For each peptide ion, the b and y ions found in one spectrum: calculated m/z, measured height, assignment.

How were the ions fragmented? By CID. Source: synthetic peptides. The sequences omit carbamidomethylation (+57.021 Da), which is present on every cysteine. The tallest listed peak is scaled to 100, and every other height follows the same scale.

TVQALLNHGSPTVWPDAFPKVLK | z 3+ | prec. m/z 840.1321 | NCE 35
Mz:359.265, y:1, label:y(3)
Mz:400.219, y:2, label:b(4)
Mz:401.763, y:2, label:y(7)++
Mz:459.276, y:2, label:y(8)++
Mz:467.759, y:2, label:b(9)++
Mz:507.803, y:35, label:y(9)++
Mz:513.303, y:3, label:b(5)
Mz:559.801, y:1, label:b(11)++
Mz:584.413, y:11, label:y(5)
Mz:600.842, y:31, label:y(10)++
Mz:610.325, y:4, label:b(12)++
Mz:626.387, y:3, label:b(6)
Mz:659.859, y:7, label:b(13)++
Mz:700.900, y:2, label:y(12)++
Mz:731.481, y:8, label:y(6)
Mz:740.430, y:2, label:b(7)
Mz:749.427, y:26, label:y(13)++
Mz:752.899, y:22, label:b(14)++
Mz:792.943, y:4, label:y(14)++
Mz:801.425, y:5, label:b(15)++
Mz:802.519, y:13, label:y(7)
Mz:821.454, y:13, label:y(15)++
Mz:877.489, y:3, label:b(8)
Mz:889.983, y:6, label:y(16)++
Mz:894.457, y:2, label:b(17)++
Mz:917.545, y:11, label:y(8)
Mz:934.510, y:3, label:b(9)
Mz:947.005, y:8, label:y(17)++
Mz:967.992, y:1, label:b(18)++
Mz:1003.547, y:15, label:y(18)++
Mz:1014.598, y:100, label:y(9)
Mz:1016.518, y:17, label:b(19)++
Mz:1021.543, y:37, label:b(10)
Mz:1060.089, y:7, label:y(19)++
Mz:1095.607, y:13, label:y(20)++
Mz:1118.595, y:4, label:b(11)
Mz:1130.100, y:6, label:b(21)++
Mz:1159.636, y:15, label:y(21)++
Mz:1186.642, y:5, label:b(22)++
Mz:1200.678, y:21, label:y(10)
Mz:1209.171, y:1, label:y(22)++
Mz:1219.643, y:3, label:b(12)
Mz:1299.746, y:2, label:y(11)
Mz:1318.711, y:29, label:b(13)
Mz:1504.791, y:14, label:b(14)

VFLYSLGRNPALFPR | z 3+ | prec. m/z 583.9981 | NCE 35
Mz:247.144, y:15, label:b(2)
Mz:272.172, y:1, label:y(2)
Mz:350.711, y:12, label:y(6)++
Mz:360.228, y:7, label:b(3)
Mz:407.732, y:2, label:y(7)++
Mz:419.240, y:17, label:y(3)
Mz:468.769, y:9, label:b(8)++
Mz:485.783, y:4, label:y(8)++
Mz:514.293, y:33, label:y(9)++
Mz:523.292, y:4, label:b(4)
Mz:525.790, y:8, label:b(9)++
Mz:532.324, y:23, label:y(4)
Mz:570.835, y:13, label:y(10)++
Mz:574.317, y:4, label:b(10)++
Mz:603.361, y:4, label:y(5)
Mz:609.835, y:13, label:b(11)++
Mz:610.324, y:15, label:b(5)
Mz:614.352, y:21, label:y(11)++
Mz:666.377, y:8, label:b(12)++
Mz:695.883, y:27, label:y(12)++
Mz:700.414, y:9, label:y(6)
Mz:723.408, y:5, label:b(6)
Mz:739.911, y:2, label:b(13)++
Mz:752.425, y:100, label:y(13)++
Mz:814.457, y:6, label:y(7)
Mz:825.959, y:8, label:y(14)++
Mz:936.530, y:1, label:b(8)
Mz:1050.573, y:4, label:b(9)

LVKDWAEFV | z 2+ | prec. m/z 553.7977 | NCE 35
Mz:213.160, y:19, label:b(2)
Mz:265.155, y:65, label:y(2)
Mz:341.255, y:5, label:b(3)
Mz:394.197, y:8, label:y(3)
Mz:421.724, y:4, label:b(7)++
Mz:447.721, y:2, label:y(7)++
Mz:456.282, y:7, label:b(4)
Mz:465.234, y:10, label:y(4)
Mz:495.258, y:91, label:b(8)++
Mz:497.256, y:1, label:y(8)++
Mz:642.361, y:18, label:b(5)
Mz:651.314, y:4, label:y(5)
Mz:713.398, y:26, label:b(6)
Mz:766.341, y:9, label:y(6)
Mz:842.441, y:100, label:b(7)
Mz:894.436, y:82, label:y(7)
Mz:989.509, y:30, label:b(8)
Mz:993.504, y:3, label:y(8)

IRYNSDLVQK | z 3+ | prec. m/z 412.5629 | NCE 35
Mz:147.113, y:12, label:y(1)
Mz:187.624, y:2, label:y(3)++
Mz:244.166, y:15, label:y(4)++
Mz:270.192, y:12, label:b(2)
Mz:274.153, y:8, label:b(4)++
Mz:275.171, y:17, label:y(2)
Mz:301.679, y:6, label:y(5)++
Mz:317.669, y:33, label:b(5)++
Mz:345.195, y:10, label:y(6)++
Mz:374.240, y:90, label:y(3)
Mz:375.182, y:100, label:b(6)++
Mz:431.725, y:19, label:b(7)++
Mz:433.256, y:2, label:b(3)
Mz:481.259, y:13, label:b(8)++
Mz:483.748, y:10, label:y(8)++
Mz:487.324, y:63, label:y(4)
Mz:545.288, y:17, label:b(9)++
Mz:547.299, y:12, label:b(4)
Mz:561.799, y:6, label:y(9)++
Mz:602.351, y:27, label:y(5)
Mz:634.331, y:6, label:b(5)
Mz:689.383, y:6, label:y(6)
Mz:749.358, y:17, label:b(6)
Mz:862.442, y:4, label:b(7)

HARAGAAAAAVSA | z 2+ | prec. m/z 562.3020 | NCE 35
Mz:177.087, y:2, label:y(2)
Mz:276.155, y:2, label:y(3)
Mz:347.193, y:2, label:y(4)
Mz:389.209, y:4, label:b(9)++
Mz:418.230, y:1, label:y(5)
Mz:424.728, y:55, label:b(10)++
Mz:474.262, y:100, label:b(11)++
Mz:517.778, y:61, label:b(12)++
Mz:635.337, y:2, label:b(7)
Mz:706.374, y:4, label:b(8)
Mz:777.411, y:6, label:b(9)
Mz:848.449, y:10, label:b(10)
Mz:915.501, y:2, label:y(11)
Mz:947.517, y:8, label:b(11)

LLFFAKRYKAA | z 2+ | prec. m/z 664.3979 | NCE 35
Mz:227.175, y:7, label:b(2)
Mz:289.187, y:2, label:y(3)
Mz:374.244, y:7, label:b(3)
Mz:404.245, y:2, label:y(7)++
Mz:452.250, y:3, label:y(4)
Mz:477.780, y:12, label:y(8)++
Mz:520.308, y:2, label:b(8)++
Mz:521.312, y:2, label:b(4)
Mz:551.314, y:71, label:y(9)++
Mz:584.355, y:100, label:b(9)++
Mz:592.349, y:4, label:b(5)
Mz:608.352, y:34, label:y(5)
Mz:619.874, y:40, label:b(10)++
Mz:720.444, y:1, label:b(6)
Mz:736.446, y:20, label:y(6)
Mz:807.484, y:26, label:y(7)
Mz:876.545, y:8, label:b(7)
Mz:954.552, y:23, label:y(8)
Mz:1039.609, y:5, label:b(8)
Mz:1101.620, y:17, label:y(9)

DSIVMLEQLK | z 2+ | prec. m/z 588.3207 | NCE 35
Mz:203.066, y:2, label:b(2)
Mz:260.197, y:5, label:y(2)
Mz:316.150, y:27, label:b(3)
Mz:388.255, y:18, label:y(3)
Mz:415.219, y:36, label:b(4)
Mz:430.749, y:2, label:y(7)++
Mz:487.291, y:13, label:y(8)++
Mz:517.298, y:53, label:y(4)
Mz:530.807, y:1, label:y(9)++
Mz:546.259, y:20, label:b(5)
Mz:630.382, y:42, label:y(5)
Mz:659.343, y:29, label:b(6)
Mz:761.423, y:100, label:y(6)
Mz:788.386, y:14, label:b(7)
Mz:860.491, y:78, label:y(7)
Mz:916.444, y:8, label:b(8)
Mz:973.575, y:7, label:y(8)
Mz:1029.529, y:24, label:b(9)

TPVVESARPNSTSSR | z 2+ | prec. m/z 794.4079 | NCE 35
Mz:397.245, y:10, label:b(4)
Mz:526.287, y:10, label:b(5)
Mz:531.768, y:70, label:y(10)++
Mz:695.358, y:20, label:y(13)++
Mz:743.884, y:20, label:y(14)++
Mz:748.358, y:100, label:y(7)
Mz:840.457, y:40, label:b(8)